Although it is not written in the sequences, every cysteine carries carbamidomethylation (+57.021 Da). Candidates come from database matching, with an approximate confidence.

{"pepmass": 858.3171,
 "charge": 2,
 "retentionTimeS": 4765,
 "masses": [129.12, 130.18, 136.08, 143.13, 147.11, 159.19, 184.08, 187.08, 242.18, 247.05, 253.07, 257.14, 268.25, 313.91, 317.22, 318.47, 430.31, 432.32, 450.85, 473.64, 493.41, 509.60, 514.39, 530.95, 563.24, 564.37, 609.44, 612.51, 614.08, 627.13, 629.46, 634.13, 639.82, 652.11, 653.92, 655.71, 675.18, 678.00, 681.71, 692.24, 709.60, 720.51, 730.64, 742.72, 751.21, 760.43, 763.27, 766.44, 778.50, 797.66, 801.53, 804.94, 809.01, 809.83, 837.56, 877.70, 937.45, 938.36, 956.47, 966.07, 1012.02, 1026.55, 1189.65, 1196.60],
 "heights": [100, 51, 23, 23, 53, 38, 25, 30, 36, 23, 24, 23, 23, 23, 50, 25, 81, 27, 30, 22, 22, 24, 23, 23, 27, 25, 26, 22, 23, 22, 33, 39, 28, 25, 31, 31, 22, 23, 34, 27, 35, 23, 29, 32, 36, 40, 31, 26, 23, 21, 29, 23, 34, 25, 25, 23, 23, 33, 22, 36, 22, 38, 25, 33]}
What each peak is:
- 147.11: y1
- 317.22: y3
- 430.31: y4
- 692.24: y6
- 627.13: b5
- 129.12: y1-H2O
- 242.18: y2-H2O
- 956.47: y8-H2O
- 809.01: p-H3PO4++
Suggested sequence: KT[+79.9663]DDSDS[+79.9663]DM[+15.9949]DIGIK 0.45 or KTDDS[+79.9663]DS[+79.9663]DM[+15.9949]DIGIK 0.30 or KT[+79.9663]DDS[+79.9663]DSDM[+15.9949]DIGIK 0.15

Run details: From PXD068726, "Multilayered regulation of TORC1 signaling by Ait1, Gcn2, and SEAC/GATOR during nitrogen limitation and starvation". This sample is of Saccharomyces cerevisiae origin. Peptides were generated by digestion with trypsin. Instrument of acquisition: Orbitrap Fusion Lumos. Low-resolution MS/MS; allow 0.5 m/z on fragment masses.